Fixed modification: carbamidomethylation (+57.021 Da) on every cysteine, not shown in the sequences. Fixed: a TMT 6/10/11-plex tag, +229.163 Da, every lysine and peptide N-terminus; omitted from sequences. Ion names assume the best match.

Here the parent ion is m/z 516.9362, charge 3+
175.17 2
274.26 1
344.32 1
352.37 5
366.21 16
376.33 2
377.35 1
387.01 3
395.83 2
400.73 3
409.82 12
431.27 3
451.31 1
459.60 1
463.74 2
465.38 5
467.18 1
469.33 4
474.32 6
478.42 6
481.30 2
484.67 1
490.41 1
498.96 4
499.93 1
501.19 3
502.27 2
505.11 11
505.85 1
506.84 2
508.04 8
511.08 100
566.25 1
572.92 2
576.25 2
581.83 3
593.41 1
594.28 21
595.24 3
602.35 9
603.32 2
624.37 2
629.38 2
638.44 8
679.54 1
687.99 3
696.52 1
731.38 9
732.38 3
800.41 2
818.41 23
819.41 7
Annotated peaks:
  501.19 y4
  602.35 y5
  478.42 y8^2
  431.27 b2
  594.28 b3
  474.32 b6^2
  581.83 b8^2
  638.44 b9^2
  687.99 b10^2
  469.33 y8-18^2
  366.21 y6^2 or b4^2
  409.82 y7^2 or b5^2
  731.38 b4 or y6
  818.41 y7 or b5
  511.08 precursor-18^3
  595.24 b3 M+1
Peptide: NSYHSETNLVR 99%
Molecular formula: C63[13C]4H106N19[15N]O22
Matched intensity: 72%
Bonds covered: 7 of 10
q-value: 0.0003
Order not fixed by the main ion series: N1-S2, H4-E6

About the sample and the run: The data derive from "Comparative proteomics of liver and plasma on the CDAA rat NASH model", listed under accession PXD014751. Sample organism: Rattus norvegicus. Sample conditions: strain: Han Wistar (RjHan:WI); time: 12 weeks on diet; diet: CDAA and CSAA animals mixed in one TMT plex. Digestion protease: trypsin. Instrument: Orbitrap Fusion Lumos (fragmentation by CID). Low-resolution MS/MS; allow 0.5 m/z on fragment masses.